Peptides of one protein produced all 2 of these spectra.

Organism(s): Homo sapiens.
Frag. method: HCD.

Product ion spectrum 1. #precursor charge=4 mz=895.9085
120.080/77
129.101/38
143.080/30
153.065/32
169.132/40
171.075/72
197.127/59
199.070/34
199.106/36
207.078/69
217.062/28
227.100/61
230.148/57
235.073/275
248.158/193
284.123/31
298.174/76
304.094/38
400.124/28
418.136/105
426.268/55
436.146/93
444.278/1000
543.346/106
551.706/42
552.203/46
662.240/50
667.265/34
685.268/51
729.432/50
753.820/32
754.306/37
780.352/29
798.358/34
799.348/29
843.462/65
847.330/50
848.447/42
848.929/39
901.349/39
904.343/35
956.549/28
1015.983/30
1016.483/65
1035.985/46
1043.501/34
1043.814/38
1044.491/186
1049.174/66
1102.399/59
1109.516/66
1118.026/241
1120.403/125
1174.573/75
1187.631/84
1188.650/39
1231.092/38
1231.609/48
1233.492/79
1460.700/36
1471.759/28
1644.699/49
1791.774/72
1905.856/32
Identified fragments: 120.080 imm(F) | 129.101 y1-H2O | 169.132 int(VP-CO) | 171.075 b2-CH4SO | 197.127 int(VP) | 199.106 int(PE-CO) | 207.078 a2 | 217.062 b2-H2O | 227.100 int(PE) | 230.148 y2-H2O | 235.073 b2 | 248.158 y2 | 284.123 int(PEG) | 298.174 int(PVT) | 304.094 b3-H2O | 418.136 b4-H2O | 426.268 y4-H2O | 436.146 b4 | 444.278 y4 | 543.346 y5 | 662.240 b6 | 843.462 y7 | 904.343 b10 | 956.549 y8 | 1015.983 y18^2 | 1016.483 y18^2 isotope | 1035.985 y19-NH3^2 | 1044.491 y19^2 | 1049.174 y30^3 | 1102.399 b12-H2O | 1109.516 y20-NH3^2 | 1118.026 y20^2 | 1120.403 b12 | 1174.573 y21^2 | 1187.631 y11 | 1233.492 b13 | 1471.759 y13
Proposed sequence: M[+15.9949]SSNPEGGAGSELIFGGYDHSHFSGSLNWVPVTK
Reliability: almost certain

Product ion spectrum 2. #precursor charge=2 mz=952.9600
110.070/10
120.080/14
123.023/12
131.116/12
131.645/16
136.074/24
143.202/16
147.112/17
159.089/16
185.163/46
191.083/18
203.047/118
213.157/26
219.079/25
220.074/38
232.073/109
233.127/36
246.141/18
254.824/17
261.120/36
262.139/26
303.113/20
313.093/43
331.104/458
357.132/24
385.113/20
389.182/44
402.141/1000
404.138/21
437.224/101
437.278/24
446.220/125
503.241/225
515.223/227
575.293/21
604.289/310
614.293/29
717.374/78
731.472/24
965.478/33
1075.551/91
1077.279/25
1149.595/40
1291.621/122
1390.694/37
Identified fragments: 147.112 y1 | 185.163 int(IV-CO) | 203.047 b1 | 213.157 int(IV) | 262.139 y2 | 303.113 a2 | 313.093 b2-H2O | 331.104 b2 | 385.113 b3-NH3 | 402.141 b3 | 446.220 y4 | 503.241 y5 | 515.223 b4 | 604.289 y6 | 614.293 b5 | 717.374 y7 | 1075.551 y11 | 1291.621 y13 | 1390.694 y14
Proposed sequence: [+42.0106]-C[+57.0215]QAIVDTGTSLITGPSDK
Reliability: almost certain

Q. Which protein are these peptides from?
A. Cathepsin E (CTSE, P14091).

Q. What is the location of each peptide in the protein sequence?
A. MSSNPEGGAGSELIFGGYDHSHFSGSLNWVPVTK (219-252), CQAIVDTGTSLITGPSDK (276-293).

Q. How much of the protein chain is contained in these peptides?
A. 52 of 396 residues, which is 13%.